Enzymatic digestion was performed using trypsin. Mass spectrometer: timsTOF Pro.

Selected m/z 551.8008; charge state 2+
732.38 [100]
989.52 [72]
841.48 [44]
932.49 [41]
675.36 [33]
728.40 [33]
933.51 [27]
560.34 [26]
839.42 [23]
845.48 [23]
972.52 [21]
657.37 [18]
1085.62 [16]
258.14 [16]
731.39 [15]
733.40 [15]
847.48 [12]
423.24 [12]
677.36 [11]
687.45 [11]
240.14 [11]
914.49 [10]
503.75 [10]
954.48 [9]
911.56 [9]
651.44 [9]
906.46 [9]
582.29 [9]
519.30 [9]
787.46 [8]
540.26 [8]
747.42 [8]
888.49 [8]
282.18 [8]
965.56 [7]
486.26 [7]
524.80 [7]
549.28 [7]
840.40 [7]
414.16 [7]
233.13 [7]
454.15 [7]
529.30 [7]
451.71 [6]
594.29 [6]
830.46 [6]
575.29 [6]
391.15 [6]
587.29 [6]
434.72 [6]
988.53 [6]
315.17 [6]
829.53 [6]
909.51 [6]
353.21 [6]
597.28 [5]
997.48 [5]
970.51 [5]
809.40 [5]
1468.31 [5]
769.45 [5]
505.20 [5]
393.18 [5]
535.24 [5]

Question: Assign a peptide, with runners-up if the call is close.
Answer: {"LGSLGDQVSVK": "99%"}

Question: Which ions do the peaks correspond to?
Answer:
560.34  y5
675.36  y6
732.38  y7
845.48  y8
423.24  y8^2+
932.49  y9
989.52  y10
258.14  b3
914.49  y9-H2O
486.26  y10-H2O^2+
240.14  b3-H2O
353.21  b4-H2O
839.42  b9-H2O
840.40  b9-NH3

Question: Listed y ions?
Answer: y5, y6, y7, y8, y9 and y10.

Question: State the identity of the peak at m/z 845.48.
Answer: m/z 845.48, ion y8, the last 8 residues (LGDQVSVK), charge 1+.